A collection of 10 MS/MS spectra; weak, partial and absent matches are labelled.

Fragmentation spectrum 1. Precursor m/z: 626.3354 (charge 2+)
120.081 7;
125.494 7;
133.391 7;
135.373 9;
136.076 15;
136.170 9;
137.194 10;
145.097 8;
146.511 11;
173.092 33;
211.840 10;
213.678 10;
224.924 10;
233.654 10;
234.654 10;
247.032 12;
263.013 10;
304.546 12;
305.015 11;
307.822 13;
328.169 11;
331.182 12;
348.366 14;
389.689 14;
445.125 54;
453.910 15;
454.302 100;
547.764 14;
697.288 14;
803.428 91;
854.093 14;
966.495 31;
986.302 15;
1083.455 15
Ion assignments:
| m/z | ion |
|---|---|
| 454.302 | y4 |
| 803.428 | y7 +GYE |
| 966.495 | y8 +Y |
| 173.092 | b2 +TA |
| 145.097 | a2 |
| 136.076 | imm. Y |
Putative peptide: TALYGYEPPIK (prob. 0.90)
Calculated mass: 1250.6547 Da
Cleavages seen: 4 of 10
Observed mass: 1250.656 Da

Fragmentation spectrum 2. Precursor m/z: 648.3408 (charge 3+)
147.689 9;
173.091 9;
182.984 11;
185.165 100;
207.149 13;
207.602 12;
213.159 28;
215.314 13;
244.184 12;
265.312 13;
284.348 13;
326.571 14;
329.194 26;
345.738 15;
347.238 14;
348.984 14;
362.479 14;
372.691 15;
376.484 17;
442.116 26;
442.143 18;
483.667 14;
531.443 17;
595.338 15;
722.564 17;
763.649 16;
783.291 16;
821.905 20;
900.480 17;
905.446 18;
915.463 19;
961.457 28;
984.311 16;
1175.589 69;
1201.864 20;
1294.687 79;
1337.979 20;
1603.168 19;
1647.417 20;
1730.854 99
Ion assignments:
| m/z | ion |
|---|---|
| 961.457 | y8 |
| 1175.589 | y10 +TL |
| 1730.854 | y15 |
| 915.463 | y16++ +V |
| 213.159 | b2 +LV |
| 821.905 | y14-NH3++ |
| 185.165 | a2 |
Putative peptide: LVAELNQTLNNAEEEKK (prob. 0.90)
Calculated mass: 1942.0007 Da
Cleavages seen: 4 of 16
Observed mass: 1942.001 Da

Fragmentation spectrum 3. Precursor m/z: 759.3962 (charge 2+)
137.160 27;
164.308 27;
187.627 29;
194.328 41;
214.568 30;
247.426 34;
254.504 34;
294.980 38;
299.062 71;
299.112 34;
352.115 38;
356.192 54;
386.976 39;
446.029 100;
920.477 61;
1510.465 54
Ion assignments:
| m/z | ion |
|---|---|
| 920.477 | y8 |
| 356.192 | b3 +VQQ |
Putative peptide: VQQLEAEFPSIEK (prob. 0.60) or other (prob. 0.40)
Observed mass: 1516.778 Da

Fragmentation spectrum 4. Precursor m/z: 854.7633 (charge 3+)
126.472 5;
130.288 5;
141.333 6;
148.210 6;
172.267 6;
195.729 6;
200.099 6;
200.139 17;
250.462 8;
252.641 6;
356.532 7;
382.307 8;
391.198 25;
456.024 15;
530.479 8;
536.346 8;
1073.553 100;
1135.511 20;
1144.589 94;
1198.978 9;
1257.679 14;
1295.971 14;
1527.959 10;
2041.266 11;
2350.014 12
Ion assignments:
| m/z | ion |
|---|---|
| 536.346 | y4 |
| 1073.553 | y9 |
| 1144.589 | y10 +A |
| 1257.679 | y11 +I |
| 391.198 | b3 +NLY |
| 1135.511 | b10 |
| 200.139 | a2 |
Putative peptide: NLYWADSGDLVAIASDTSFYILK (prob. 0.90)
Calculated mass: 2561.2690 Da
Cleavages seen: 6 of 22
Observed mass: 2561.268 Da

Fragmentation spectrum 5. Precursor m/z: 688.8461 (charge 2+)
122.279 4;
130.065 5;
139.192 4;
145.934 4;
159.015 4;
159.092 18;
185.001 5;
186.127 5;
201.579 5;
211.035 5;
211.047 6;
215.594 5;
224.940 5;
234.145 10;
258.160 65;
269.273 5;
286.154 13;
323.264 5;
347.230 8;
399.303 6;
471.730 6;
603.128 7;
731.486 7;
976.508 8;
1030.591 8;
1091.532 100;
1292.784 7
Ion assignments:
| m/z | ion |
|---|---|
| 234.145 | y2 +SK |
| 347.230 | y3 +L |
| 976.508 | y8 |
| 1091.532 | y9 +D |
| 286.154 | b2 +WV |
| 258.160 | a2 |
| 159.092 | imm. W |
Putative peptide: WVDWQTDVLSK (prob. 0.90)
Calculated mass: 1375.6772 Da
Cleavages seen: 4 of 10
Observed mass: 1375.678 Da

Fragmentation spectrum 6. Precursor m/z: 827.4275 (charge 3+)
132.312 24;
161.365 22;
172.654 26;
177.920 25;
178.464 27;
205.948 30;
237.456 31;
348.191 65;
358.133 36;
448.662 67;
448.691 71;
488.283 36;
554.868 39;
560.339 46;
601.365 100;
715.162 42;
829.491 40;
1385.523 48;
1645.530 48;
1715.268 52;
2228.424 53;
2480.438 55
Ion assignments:
| m/z | ion |
|---|---|
| 488.283 | y4 |
| 601.365 | y5 +I |
| 348.191 | b3 +SFL |
| 560.339 | b5 +LV |
| 358.133 | int(QND) |
Putative peptide: SFLLVQNDQYVESEQVIAEIR (prob. 0.60) or other (prob. 0.40)
Observed mass: 2479.261 Da

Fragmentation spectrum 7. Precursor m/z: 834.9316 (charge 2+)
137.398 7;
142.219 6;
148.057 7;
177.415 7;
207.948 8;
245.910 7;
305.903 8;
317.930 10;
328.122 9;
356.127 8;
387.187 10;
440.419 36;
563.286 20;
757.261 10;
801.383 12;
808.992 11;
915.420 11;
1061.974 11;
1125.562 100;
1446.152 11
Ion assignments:
| m/z | ion |
|---|---|
| 801.383 | y9 |
| 915.420 | y10 +N |
| 1125.562 | y12 +PL |
| 563.286 | y12++ |
Putative peptide: LLTTDPLNGGGPAEASR (prob. 0.60) or other (prob. 0.40)
Observed mass: 1667.849 Da

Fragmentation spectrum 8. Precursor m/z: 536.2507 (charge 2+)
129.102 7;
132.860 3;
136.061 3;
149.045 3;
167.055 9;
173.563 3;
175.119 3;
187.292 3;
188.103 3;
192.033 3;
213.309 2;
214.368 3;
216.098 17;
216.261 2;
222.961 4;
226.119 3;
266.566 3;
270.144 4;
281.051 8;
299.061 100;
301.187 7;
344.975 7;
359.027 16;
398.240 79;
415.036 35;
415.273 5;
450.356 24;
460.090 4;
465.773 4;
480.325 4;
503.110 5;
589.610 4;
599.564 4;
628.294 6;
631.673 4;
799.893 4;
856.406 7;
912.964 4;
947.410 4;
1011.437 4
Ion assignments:
| m/z | ion |
|---|---|
| 301.187 | y3 +PGK |
| 398.240 | y4 +P |
| 628.294 | y6 +DD |
| 856.406 | y8 +DL |
| 216.098 | b2 +NT |
| 129.102 | y1-H2O |
| 188.103 | a2 |
Putative peptide: NTDLDDPPGK (prob. 0.90)
Calculated mass: 1070.4880 Da
Cleavages seen: 4 of 9
Observed mass: 1070.487 Da

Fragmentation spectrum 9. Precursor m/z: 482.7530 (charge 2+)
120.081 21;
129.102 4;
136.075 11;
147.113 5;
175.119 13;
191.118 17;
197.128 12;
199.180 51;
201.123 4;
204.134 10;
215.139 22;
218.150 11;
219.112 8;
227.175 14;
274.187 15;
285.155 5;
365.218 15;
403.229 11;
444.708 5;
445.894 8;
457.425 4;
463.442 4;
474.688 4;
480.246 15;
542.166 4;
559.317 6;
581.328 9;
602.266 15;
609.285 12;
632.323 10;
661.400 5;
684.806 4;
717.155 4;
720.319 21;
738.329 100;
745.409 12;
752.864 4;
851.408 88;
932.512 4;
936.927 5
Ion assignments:
| m/z | ion |
|---|---|
| 147.113 | y1 +K |
| 218.150 | y2 +A |
| 365.218 | y3 +F |
| 480.246 | y4 +D |
| 609.285 | y5 +E |
| 738.329 | y6 +E |
| 851.408 | y7 +L |
| 227.175 | b2 +IL |
| 129.102 | y1-H2O |
| 201.123 | y2-NH3 |
| 720.319 | y6-H2O |
| 199.180 | a2 |
| 191.118 | int(FA-CO) |
| 219.112 | int(FA) |
| 120.081 | imm. F |
Putative peptide: ILEEDFAK (prob. 0.99)
Calculated mass: 963.4913 Da
Cleavages seen: 7 of 7
Observed mass: 963.491 Da

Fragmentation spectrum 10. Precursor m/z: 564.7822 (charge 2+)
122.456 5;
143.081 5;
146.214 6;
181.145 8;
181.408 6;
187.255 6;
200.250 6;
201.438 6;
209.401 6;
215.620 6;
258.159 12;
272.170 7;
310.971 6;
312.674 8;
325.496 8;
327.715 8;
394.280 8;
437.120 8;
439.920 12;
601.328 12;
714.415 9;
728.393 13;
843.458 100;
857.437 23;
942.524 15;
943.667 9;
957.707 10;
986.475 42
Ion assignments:
| m/z | ion |
|---|---|
| 728.393 | y6 |
| 857.437 | y7 +E |
| 986.475 | y8 +E |
| 143.081 | b2 +AA |
| 312.674 | y5-NH3++ |
Putative peptide: AAEESFLSFK (prob. 0.90)
Calculated mass: 1127.5499 Da
Cleavages seen: 3 of 9
Observed mass: 1127.550 Da

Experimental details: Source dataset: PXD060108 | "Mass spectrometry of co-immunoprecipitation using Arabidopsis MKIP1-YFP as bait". Taxonomy: Arabidopsis thaliana. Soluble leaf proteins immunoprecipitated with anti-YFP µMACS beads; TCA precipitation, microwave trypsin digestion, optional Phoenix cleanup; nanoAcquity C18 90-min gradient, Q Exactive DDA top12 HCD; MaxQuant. Protein digestion was performed with trypsin. Data were collected on Q Exactive. These are deconvoluted peaks, so an ion of higher charge, the precursor included, can appear at its 1+ m/z.